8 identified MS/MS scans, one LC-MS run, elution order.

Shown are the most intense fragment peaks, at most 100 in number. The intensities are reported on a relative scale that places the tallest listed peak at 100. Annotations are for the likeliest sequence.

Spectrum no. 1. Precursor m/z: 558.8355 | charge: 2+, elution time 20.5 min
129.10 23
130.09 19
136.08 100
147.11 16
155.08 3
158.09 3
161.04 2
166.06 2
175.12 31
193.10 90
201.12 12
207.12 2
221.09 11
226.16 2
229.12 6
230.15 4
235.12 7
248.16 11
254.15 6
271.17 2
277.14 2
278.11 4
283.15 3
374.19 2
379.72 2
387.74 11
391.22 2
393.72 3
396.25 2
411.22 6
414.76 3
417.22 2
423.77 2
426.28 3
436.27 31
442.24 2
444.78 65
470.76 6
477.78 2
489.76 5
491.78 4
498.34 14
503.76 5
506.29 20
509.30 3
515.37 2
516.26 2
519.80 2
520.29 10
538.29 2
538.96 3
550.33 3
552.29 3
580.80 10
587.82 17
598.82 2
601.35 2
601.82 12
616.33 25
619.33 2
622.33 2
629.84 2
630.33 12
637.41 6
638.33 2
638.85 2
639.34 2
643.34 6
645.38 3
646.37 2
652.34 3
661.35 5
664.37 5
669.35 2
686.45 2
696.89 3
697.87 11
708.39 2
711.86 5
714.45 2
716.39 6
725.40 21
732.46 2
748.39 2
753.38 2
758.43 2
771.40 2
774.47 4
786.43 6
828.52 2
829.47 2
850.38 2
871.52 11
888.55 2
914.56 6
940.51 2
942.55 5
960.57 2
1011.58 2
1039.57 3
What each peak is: 175.12 y1 +R, 498.34 y4 +PII, 396.25 y6^2 +HR, 888.55 y7 +P, 444.78 y7^2, 509.30 y8^2 +E, 229.12 b2 +VE, 619.33 b5 +PHR, 716.39 b6 +P, 829.47 b7 +I, 942.55 b8 +I, 158.09 y1-NH3, 271.17 y2-NH3, 637.41 y5-NH3, 774.47 y6-NH3, 387.74 y6-NH3^2, 871.52 y7-NH3, 436.27 y7-NH3^2, 201.12 a2, 914.56 a8, 550.33 parent-NH3^2, 391.22 int PHR, 601.35 int PHRPI, 714.45 int PHRPII
Best hit: VEPHRPIIR, almost certain, 99%
Elemental formula: C50H85N17O12
Calculated mass: 1115.6564 Da
Precursor error: +0.1 ppm

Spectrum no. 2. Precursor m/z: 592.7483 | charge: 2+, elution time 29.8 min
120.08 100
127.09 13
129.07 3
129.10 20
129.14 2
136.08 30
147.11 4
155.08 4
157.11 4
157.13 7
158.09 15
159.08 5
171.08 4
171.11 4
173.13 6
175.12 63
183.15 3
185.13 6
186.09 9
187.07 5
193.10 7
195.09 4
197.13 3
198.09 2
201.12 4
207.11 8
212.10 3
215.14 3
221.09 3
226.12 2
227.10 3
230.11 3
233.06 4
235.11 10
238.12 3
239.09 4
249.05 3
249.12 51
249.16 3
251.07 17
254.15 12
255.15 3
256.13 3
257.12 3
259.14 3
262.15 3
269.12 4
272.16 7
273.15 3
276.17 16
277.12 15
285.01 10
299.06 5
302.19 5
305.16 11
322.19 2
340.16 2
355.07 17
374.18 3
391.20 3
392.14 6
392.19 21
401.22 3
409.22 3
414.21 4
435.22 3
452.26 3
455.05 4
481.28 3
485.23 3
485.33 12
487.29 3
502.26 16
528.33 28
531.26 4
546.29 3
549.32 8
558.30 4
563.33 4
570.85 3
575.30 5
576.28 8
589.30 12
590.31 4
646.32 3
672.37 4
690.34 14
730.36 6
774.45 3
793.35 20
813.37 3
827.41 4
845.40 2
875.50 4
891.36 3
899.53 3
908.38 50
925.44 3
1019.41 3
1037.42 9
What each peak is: 175.12 y1 +R, 276.17 y2 +T, 502.26 y4 +PE, 589.30 y5 +S, 690.34 y6 +T, 793.35 y7 +C, 908.38 y8 +D, 1037.42 y9 +E, 277.12 b2 +FE, 392.14 b3 +D, 157.11 y1-H2O, 158.09 y1-NH3, 259.14 y2-NH3, 485.23 y4-NH3, 1019.41 y9-H2O, 249.12 a2, 227.10 int PE, 120.08 Imm-F
Best hit: FEDCTSPETR, highly likely, 90%

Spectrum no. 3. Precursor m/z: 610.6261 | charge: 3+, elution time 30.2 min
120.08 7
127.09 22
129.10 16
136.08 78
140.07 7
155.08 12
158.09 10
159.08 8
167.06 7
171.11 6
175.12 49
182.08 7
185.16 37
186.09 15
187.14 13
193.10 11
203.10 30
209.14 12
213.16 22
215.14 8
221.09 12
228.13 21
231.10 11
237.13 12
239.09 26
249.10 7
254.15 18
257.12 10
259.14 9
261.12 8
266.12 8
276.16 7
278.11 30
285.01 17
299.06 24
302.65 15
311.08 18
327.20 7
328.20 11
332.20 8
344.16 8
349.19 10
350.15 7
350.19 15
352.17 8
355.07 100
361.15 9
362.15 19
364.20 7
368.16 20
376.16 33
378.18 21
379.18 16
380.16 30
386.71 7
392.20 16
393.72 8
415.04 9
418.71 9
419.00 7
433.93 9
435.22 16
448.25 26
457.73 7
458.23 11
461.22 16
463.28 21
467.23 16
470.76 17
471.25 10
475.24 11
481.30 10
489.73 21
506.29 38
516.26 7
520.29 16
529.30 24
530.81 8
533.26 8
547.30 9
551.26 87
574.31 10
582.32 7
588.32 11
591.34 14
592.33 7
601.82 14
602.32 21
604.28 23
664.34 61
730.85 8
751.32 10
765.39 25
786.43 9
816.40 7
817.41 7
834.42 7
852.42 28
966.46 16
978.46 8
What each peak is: 175.12 y1 +R, 276.16 y2 +T, 448.25 y4 +AT, 551.26 y5 +C, 664.34 y6 +L, 765.39 y7 +T, 852.42 y8 +S, 966.46 y9 +N, 231.10 b2 +TE, 368.16 b3 +H, 467.23 b4 +V, 604.28 b5 +H, 302.65 b5^2, 751.32 b6 +M[+15.9949], 376.16 b6^2, 489.73 b8^2 +LN, 158.09 y1-NH3, 259.14 y2-NH3, 834.42 y8-H2O, 350.15 b3-H2O, 203.10 a2
Best hit: TEHVHM[+15.9949]LNSTLCATTR, highly likely, 90%

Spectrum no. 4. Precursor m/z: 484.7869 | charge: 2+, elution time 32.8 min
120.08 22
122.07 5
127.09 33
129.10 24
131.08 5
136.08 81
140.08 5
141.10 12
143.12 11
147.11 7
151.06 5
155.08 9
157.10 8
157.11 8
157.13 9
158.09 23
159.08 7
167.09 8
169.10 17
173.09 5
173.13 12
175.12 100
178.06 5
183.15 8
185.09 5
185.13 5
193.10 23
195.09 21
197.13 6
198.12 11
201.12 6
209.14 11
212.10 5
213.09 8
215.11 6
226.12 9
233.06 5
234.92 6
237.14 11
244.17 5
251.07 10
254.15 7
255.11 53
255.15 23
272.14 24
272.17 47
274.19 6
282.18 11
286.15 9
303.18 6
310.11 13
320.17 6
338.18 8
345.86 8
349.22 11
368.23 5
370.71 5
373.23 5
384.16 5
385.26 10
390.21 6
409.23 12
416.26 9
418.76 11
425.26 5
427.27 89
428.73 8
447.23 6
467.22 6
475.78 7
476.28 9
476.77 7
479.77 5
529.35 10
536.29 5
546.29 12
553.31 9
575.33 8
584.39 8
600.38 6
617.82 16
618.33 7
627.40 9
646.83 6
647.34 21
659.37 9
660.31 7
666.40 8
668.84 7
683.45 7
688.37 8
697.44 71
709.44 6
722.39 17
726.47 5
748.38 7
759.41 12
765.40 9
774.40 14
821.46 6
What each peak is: 175.12 y1 +R, 303.18 y3 +AG, 416.26 y4 +L, 529.35 y5 +L, 600.38 y6 +A, 697.44 y7 +P, 349.22 y7^2, 427.27 y8^2 +R, 272.14 b2 +DR, 553.31 b5 +PAL, 666.40 b6 +L, 157.11 y1-H2O, 158.09 y1-NH3, 215.11 y2-NH3, 286.15 y3-NH3, 418.76 y8-NH3^2, 255.11 b2-NH3, 212.10 b4-NH3^2, 536.29 b5-NH3, 475.78 parent-H2O^2, 282.18 int PAL
Best hit: DRPALLAGR, almost certain, 99%
Elemental formula: C41H73N15O12
Calculated mass: 967.5563 Da
Precursor error: +3.0 ppm

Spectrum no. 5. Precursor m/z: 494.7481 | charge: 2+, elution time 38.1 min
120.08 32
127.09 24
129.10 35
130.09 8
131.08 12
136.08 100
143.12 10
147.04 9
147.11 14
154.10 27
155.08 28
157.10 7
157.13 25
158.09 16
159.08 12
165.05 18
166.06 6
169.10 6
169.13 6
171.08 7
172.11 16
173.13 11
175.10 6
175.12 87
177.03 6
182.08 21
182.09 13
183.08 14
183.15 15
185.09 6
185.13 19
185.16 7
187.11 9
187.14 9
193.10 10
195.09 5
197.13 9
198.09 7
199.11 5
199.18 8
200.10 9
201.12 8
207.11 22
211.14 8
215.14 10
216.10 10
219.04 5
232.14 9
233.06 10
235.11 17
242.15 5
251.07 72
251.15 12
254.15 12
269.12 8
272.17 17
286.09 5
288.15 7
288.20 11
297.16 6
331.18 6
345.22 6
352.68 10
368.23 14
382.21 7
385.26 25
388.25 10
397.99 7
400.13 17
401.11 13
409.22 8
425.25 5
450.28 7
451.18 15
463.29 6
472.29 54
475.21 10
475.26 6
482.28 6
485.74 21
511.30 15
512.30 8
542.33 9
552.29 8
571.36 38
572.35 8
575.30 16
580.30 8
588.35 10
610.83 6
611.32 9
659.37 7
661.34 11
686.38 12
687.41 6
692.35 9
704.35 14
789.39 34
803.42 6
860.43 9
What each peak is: 175.12 y1 +R, 288.20 y2 +L, 385.26 y3 +P, 472.29 y4 +S, 571.36 y5 +V, 686.38 y6 +D, 789.39 y7 +C, 860.43 y8 +A, 200.10 b2 +QA, 158.09 y1-NH3, 368.23 y3-NH3, 182.09 b2-H2O, 183.08 b2-NH3, 286.09 b3-NH3, 400.13 b4-H2O, 401.11 b4-NH3, 172.11 a2, 485.74 parent-H2O^2
Best hit: QACDVSPLR, highly likely, 90%

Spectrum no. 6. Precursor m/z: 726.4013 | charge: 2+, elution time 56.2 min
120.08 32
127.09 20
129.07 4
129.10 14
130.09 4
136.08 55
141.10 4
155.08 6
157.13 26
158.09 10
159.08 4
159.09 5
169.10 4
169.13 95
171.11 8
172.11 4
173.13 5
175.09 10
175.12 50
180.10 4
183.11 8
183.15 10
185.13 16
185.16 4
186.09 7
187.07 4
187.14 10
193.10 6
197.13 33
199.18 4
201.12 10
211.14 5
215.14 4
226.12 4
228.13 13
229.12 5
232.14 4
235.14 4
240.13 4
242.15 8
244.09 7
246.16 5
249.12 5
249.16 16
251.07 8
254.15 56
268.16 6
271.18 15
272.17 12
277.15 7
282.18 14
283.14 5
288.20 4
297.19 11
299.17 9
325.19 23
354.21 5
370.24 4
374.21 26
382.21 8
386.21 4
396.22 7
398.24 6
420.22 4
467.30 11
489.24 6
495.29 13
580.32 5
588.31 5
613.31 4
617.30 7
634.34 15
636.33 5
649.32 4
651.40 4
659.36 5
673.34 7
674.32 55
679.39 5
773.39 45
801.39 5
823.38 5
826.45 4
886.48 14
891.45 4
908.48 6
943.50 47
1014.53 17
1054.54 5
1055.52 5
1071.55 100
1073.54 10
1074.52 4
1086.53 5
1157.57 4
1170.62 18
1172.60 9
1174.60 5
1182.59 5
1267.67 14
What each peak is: 175.12 y1 +R, 246.16 y2 +A, 374.21 y3 +Q, 489.24 y4 +D, 617.30 y5 +Q, 674.32 y6 +G, 773.39 y7 +V, 886.48 y8 +L, 943.50 y9 +G, 1014.53 y10 +A, 1071.55 y11 +G, 1170.62 y12 +V, 1267.67 y13 +P, 634.34 y13^2, 185.13 b2 +AL, 282.18 b3 +P, 158.09 y1-NH3, 157.13 a2, 186.09 int GAG, 228.13 int VGA, 242.15 int AGL, 254.15 int PVG, 299.17 int GAGL, 325.19 int PVGA, 382.21 int PVGAG, 398.24 int LVGQ, 495.29 int PVGAGL
Best hit: ALPVGAGLVGQDQAR, almost certain, 99%
Elemental formula: C62H106N20O20
Calculated mass: 1450.7892 Da
Precursor error: -0.8 ppm

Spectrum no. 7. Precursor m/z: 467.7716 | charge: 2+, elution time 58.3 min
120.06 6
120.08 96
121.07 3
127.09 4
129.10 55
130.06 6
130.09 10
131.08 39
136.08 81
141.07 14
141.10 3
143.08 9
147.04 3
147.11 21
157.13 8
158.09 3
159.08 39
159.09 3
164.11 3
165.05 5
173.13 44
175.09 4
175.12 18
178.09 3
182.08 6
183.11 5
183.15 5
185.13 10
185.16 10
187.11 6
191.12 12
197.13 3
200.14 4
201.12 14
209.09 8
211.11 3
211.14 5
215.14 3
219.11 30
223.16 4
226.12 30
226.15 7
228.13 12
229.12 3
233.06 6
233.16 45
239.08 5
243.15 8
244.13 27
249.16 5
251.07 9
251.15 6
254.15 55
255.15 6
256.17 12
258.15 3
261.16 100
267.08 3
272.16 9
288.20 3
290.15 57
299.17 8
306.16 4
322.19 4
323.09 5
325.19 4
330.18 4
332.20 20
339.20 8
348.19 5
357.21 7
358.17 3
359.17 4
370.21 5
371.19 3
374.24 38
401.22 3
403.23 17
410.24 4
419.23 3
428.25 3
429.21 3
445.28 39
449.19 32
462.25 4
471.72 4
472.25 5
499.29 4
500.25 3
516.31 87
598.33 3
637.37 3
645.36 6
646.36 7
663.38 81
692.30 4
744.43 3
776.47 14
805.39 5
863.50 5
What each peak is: 147.11 y1 +K, 261.16 y2 +N, 374.24 y3 +L, 445.28 y4 +A, 516.31 y5 +A, 663.38 y6 +F, 332.20 y6^2, 776.47 y7 +L, 863.50 y8 +S, 159.08 b2 +AS, 272.16 b3 +L, 419.23 b4 +F, 129.10 y1-H2O, 130.09 y1-NH3, 243.15 y2-H2O, 244.13 y2-NH3, 357.21 y3-NH3, 428.25 y4-NH3, 499.29 y5-NH3, 646.36 y6-NH3, 141.07 b2-H2O, 254.15 b3-H2O, 401.22 b4-H2O, 472.25 b5-H2O, 131.08 a2, 143.08 int AA, 157.13 int AL-CO, 173.13 int SL-CO, 183.11 int SL-H2O, 185.13 int AL, 191.12 int FA-CO, 200.14 int LN-CO, 201.12 int SL, 219.11 int FA, 228.13 int LN, 256.17 int AAL, 290.15 int FAA, 299.17 int ALN, 330.18 int SLF-H2O, 348.19 int SLF, 370.21 int AALN, 403.23 int LFAA, 120.08 Imm-F
Best hit: ASLFAALNK, almost certain, 99%
Elemental formula: C43H71N11O12
Calculated mass: 933.5284 Da
Precursor error: +0.3 ppm

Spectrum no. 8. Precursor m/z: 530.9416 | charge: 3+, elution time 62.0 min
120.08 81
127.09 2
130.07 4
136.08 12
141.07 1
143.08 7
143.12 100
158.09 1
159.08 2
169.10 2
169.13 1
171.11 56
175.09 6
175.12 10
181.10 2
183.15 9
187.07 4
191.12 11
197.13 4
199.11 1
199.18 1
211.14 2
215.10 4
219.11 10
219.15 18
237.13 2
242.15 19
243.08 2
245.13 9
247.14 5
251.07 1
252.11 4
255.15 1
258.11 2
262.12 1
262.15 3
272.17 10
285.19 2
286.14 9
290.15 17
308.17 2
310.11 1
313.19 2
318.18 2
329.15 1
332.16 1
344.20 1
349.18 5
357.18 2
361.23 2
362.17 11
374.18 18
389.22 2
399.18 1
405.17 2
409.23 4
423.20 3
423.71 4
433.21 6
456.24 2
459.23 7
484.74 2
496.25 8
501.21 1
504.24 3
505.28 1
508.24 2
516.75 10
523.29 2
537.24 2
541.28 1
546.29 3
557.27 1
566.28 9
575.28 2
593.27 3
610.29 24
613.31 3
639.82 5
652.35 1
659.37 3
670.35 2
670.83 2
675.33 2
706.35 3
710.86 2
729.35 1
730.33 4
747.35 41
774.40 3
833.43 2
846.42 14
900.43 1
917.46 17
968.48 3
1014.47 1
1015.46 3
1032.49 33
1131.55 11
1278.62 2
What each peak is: 175.12 y1 +R, 262.15 y2 +S, 349.18 y3 +S, 496.25 y4 +F, 610.29 y5 +N, 747.35 y6 +H, 374.18 y6^2, 846.42 y7 +V, 423.71 y7^2, 917.46 y8 +A, 459.23 y8^2, 1032.49 y9 +D, 516.75 y9^2, 1131.55 y10 +V, 566.28 y10^2, 1278.62 y11 +F, 639.82 y11^2, 675.33 y12^2 +A, 710.86 y13^2 +A, 171.11 b2 +AV, 242.15 b3 +A, 313.19 b4 +A, 158.09 y1-NH3, 332.16 y3-NH3, 593.27 y5-NH3, 729.35 y6-H2O, 730.33 y6-NH3, 900.43 y8-NH3, 1014.47 y9-H2O, 1015.46 y9-NH3, 508.24 y9-NH3^2, 557.27 y10-H2O^2, 143.12 a2, 285.19 a4, 143.08 int AA, 159.08 int DA-CO, 187.07 int DA, 191.12 int AF-CO, 215.10 int VD, 219.11 int AF, 219.15 int FV-CO, 237.13 int VH, 247.14 int FV, 252.11 int HN, 262.12 int NF, 286.14 int VDA, 290.15 int AAF, 308.17 int AVH, 318.18 int AFV, 362.17 int FVD, 389.22 int VAAF, 399.18 int HNF, 423.20 int DAVH, 433.21 int AFVD, 120.08 Imm-F
Best hit: AVAAFVDAVHNFSSR, highly likely, 90%
Elemental formula: C71H107N21O21
Calculated mass: 1589.7950 Da
Precursor error: +5.0 ppm

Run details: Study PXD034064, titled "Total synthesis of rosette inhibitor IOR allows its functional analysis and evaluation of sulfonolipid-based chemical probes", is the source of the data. Enzyme used for proteolysis: trypsin.